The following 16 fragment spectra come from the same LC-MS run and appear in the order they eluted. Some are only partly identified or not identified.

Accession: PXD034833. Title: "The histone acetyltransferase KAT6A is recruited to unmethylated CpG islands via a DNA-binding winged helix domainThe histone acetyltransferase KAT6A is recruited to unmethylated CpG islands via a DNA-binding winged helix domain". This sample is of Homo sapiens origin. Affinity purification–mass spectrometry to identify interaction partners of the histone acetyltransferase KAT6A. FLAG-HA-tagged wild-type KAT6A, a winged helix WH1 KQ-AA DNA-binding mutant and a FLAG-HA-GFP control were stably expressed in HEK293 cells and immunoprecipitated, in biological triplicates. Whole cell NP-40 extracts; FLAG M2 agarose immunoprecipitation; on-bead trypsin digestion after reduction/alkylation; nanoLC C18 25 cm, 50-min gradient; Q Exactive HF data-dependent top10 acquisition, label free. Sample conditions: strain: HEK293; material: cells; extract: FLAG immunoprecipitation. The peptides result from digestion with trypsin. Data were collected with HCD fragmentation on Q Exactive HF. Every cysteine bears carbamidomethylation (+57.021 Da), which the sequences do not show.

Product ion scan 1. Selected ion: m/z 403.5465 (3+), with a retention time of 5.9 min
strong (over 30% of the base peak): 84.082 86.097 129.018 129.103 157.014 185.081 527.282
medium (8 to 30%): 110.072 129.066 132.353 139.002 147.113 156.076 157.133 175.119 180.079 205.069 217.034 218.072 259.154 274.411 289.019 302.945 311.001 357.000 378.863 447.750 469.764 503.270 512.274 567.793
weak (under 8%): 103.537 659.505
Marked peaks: none
Proposed sequence: no confident match
Observed mass: 1207.618 Da

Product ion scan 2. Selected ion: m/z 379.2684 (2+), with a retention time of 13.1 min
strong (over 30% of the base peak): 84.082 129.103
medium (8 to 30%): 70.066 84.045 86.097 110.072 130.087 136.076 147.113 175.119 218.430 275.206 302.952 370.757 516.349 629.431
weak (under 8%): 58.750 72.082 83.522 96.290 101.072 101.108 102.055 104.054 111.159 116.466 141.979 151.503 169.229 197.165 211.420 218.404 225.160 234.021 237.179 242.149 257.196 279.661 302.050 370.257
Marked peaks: none
Proposed sequence: unknown
Observed mass: 756.522 Da

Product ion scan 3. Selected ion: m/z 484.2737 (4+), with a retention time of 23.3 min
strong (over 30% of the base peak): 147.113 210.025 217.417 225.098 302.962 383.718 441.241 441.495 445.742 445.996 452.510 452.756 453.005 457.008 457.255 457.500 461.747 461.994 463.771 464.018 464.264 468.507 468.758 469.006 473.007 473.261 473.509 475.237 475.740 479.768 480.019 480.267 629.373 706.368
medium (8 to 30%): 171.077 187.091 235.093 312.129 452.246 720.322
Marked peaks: none
Proposed sequence: unidentified
Observed mass: 1933.066 Da

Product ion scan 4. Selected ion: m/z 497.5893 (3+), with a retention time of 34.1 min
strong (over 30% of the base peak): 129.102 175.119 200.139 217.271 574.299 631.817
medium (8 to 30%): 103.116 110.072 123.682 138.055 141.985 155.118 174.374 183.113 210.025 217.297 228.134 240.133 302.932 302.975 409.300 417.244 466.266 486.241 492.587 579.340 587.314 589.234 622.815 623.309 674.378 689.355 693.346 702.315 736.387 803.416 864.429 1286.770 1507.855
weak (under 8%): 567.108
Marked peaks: none
Proposed sequence: no peptide assigned
Observed mass: 1489.746 Da

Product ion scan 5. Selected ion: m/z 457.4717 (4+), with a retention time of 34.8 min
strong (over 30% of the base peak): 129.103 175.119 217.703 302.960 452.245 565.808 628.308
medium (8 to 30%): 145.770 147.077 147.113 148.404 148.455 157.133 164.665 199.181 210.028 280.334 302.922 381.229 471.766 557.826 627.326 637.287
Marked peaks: none
Proposed sequence: no peptide assigned
Observed mass: 1825.858 Da

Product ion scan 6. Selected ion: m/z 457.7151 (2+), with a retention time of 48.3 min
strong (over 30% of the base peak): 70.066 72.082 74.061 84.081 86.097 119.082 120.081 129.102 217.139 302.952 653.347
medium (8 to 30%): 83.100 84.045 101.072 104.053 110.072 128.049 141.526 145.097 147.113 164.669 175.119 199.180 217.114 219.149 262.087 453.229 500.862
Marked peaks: none
Proposed sequence: no confident match
Observed mass: 913.416 Da

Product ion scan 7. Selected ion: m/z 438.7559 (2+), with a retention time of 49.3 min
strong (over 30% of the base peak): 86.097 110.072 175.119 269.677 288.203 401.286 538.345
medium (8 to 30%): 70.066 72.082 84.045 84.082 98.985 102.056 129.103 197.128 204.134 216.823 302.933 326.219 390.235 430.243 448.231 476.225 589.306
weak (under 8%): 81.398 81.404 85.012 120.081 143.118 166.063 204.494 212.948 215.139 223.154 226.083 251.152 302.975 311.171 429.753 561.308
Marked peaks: imm L/I 86.097 | y3 401.286 | y4^2+ 269.677 | imm H 110.072 | y4 538.345 | y1 175.119 | y2 288.203 | b4 476.225 | a4 448.231 | a1 84.045 | b5 589.306 | precursor-NH3^2+ 430.243 | y5^2+ 326.219 | int IH-CO 223.154 | b2 226.083 | precursor-H2O^2+ 429.753 | int IH 251.152 | a3 311.171
Proposed sequence: [Gln->pyro-Glu]-QNIHLIR [leaning]
Observed mass: 875.497 Da

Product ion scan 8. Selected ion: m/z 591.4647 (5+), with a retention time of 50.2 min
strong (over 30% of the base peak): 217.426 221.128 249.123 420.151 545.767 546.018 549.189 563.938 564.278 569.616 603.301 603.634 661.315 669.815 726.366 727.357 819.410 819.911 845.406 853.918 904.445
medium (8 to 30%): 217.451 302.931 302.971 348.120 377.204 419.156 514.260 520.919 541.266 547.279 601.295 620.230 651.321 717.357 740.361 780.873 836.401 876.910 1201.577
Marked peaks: none
Proposed sequence: no peptide assigned
Observed mass: 2952.287 Da

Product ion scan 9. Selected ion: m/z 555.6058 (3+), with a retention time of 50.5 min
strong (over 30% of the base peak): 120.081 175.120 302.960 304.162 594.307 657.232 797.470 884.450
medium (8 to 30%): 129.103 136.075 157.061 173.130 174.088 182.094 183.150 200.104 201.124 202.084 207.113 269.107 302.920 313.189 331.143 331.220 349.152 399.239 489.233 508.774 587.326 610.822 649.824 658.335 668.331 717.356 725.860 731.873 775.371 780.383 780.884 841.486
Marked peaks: none
Proposed sequence: not identified
Observed mass: 1663.796 Da

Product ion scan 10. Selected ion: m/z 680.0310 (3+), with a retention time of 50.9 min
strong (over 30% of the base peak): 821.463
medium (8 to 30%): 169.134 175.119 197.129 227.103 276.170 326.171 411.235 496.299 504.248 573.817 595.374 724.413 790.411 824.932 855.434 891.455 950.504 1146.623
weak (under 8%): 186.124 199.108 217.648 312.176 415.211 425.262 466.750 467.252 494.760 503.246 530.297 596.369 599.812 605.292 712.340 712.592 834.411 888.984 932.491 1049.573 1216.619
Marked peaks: none
Proposed sequence: unidentified
Observed mass: 2037.071 Da

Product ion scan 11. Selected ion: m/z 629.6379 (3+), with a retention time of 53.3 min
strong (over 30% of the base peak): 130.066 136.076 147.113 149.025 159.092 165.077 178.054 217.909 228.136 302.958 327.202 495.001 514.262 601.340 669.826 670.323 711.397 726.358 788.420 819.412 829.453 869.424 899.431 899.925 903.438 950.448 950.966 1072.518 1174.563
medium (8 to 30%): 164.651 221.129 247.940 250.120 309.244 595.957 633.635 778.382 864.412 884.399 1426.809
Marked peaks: none
Proposed sequence: none found
Observed mass: 1885.892 Da

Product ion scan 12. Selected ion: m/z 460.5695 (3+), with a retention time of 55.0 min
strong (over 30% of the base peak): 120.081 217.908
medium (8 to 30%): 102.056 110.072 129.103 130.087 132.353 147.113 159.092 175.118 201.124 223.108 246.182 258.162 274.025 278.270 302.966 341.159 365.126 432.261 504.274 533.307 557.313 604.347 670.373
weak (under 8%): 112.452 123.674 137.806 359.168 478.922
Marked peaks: none
Proposed sequence: unidentified
Observed mass: 1378.687 Da

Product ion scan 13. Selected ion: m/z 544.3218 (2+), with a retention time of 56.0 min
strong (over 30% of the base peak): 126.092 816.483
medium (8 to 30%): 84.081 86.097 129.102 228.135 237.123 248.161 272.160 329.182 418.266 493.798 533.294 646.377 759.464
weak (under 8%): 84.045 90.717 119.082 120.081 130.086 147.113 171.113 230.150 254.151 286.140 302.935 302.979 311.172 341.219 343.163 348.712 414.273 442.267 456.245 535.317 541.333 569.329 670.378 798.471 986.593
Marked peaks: imm K(ac)-NH3 126.092 | y8 816.483 | b2 272.160 | imm K-NH3 84.081 | y4 418.266 | y6 646.377 | b3 329.182 | y2 248.161 | y5 533.294 | y9^2+ 493.798 | int K[Acetyl]G 228.135 | imm L/I 86.097 | y1-H2O 129.102 | y7 759.464 | y1 147.113 | b4 442.267 | int K[Acetyl]GL 341.219 | y1-NH3 130.086 | y2-H2O 230.150 | a4 414.273 | y9 986.593 | b3-H2O 311.172 | y8-H2O 798.471 | precursor-H2O^2+ 535.317 | int GL 171.113 | b2-H2O 254.151 | int IDG 286.140 | b6 670.378
Proposed sequence: TK[Acetyl]GLIDGLTK [confident]
Modified residues: acetylation on K2
Monoisotopic mass: 1086.6285 Da
Explained intensity: 88%
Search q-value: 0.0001
Observed mass: 1086.629 Da

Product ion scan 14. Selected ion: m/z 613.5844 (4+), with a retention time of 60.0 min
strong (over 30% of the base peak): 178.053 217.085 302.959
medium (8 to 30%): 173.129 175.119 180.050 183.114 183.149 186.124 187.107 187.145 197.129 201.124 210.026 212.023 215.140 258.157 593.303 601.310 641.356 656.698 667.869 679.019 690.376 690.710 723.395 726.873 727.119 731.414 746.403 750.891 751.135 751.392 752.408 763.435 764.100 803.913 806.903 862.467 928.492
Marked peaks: none
Proposed sequence: not identified
Observed mass: 2450.308 Da

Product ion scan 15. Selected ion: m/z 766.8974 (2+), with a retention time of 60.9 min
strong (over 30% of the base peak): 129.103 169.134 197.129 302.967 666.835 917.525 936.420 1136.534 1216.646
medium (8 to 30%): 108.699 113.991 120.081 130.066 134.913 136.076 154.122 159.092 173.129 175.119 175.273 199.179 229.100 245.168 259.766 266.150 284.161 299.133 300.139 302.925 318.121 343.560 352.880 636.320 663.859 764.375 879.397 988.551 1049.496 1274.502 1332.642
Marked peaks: y8 917.525 | y11 1216.646 | imm F 120.081 | y12-H2O^2+ 663.859 | y1 175.119 | y9 988.551 | int PMA 300.139 | b3-H2O 299.133
Proposed sequence: TSQPMAPGVFLTQR [leaning]
Observed mass: 1531.780 Da

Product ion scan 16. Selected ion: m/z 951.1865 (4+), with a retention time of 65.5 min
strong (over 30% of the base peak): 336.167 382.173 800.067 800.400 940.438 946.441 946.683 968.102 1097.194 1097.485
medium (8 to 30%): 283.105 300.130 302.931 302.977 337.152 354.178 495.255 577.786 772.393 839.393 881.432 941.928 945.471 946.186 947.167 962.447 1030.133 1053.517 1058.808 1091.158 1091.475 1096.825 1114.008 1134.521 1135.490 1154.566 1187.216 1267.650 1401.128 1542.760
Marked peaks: none
Proposed sequence: no peptide assigned
Observed mass: 3800.717 Da